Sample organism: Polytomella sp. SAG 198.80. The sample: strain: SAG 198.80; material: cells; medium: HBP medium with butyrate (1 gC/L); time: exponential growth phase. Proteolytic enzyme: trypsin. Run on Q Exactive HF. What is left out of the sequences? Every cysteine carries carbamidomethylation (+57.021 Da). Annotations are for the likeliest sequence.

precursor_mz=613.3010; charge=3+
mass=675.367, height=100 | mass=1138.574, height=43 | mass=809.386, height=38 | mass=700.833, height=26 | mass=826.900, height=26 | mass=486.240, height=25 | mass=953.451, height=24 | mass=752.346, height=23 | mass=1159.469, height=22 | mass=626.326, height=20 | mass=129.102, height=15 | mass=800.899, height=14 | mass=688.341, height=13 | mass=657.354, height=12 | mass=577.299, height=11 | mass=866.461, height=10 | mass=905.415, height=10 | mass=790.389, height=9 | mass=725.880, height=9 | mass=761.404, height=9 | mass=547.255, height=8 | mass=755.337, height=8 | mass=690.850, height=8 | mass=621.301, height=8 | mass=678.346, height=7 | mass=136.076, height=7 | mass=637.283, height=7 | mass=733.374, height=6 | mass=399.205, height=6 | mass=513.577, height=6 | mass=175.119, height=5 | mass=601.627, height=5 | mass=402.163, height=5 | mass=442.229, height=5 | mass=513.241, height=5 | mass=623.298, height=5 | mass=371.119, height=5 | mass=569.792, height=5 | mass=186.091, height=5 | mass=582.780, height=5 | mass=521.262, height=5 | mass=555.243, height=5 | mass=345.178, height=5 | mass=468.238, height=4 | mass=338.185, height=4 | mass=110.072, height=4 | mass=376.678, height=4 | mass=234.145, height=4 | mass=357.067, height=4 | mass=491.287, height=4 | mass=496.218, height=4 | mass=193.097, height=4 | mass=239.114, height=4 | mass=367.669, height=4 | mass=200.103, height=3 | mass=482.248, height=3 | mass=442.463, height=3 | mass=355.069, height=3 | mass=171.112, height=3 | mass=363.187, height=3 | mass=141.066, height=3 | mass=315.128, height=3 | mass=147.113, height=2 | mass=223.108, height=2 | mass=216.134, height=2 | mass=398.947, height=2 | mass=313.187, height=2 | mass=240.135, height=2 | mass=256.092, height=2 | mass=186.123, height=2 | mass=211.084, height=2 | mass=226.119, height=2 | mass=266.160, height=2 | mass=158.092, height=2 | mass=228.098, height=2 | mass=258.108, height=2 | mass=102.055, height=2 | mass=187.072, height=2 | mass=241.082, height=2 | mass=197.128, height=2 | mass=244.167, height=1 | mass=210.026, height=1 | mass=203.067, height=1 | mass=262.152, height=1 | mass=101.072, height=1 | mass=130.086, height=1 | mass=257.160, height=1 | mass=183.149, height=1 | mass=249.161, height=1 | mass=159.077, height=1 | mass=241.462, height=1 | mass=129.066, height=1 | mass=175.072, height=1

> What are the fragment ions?
147.113 is y1 +K | 234.145 is y2 +S | 363.187 is y3 +E | 491.287 is y4 +K | 675.367 is y6 +PS | 338.185 is y6 2+ | 790.389 is y7 +D | 953.451 is y8 +Y | 1138.574 is y10 +GK | 569.792 is y10 2+ | 626.326 is y11 2+ +L | 725.880 is y13 2+ +AQ | 826.900 is y15 2+ +SD | 129.102 is y1-H2O | 130.086 is y1-NH3 | 216.134 is y2-H2O | 345.178 is y3-H2O | 657.354 is y6-H2O | 256.092 is b3-NH3 | 371.119 is b4-NH3 | 158.092 is a2 | 159.077 is internal DA-CO | 171.112 is internal LG | 175.072 is internal SD-CO | 186.123 is internal GK | 187.072 is internal DA | 200.103 is internal AQ | 203.067 is internal SD | 313.187 is internal AQL | 315.128 is internal DAQ | 402.163 is internal SDAQ | 442.229 is internal PSKE | 101.072 is Q immonium | 102.055 is E immonium | 136.076 is Y immonium

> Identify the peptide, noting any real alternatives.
{"ANSDAQLGKYDPSKESK": "99%"}

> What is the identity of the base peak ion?
The peak at m/z 675.367 is the ion y6, which here means the last 6 residues (PSKESK), charge 1+.

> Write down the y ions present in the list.
y1, y2, y3, y4, y6, y7, y8, y10, y11, y13 and y15.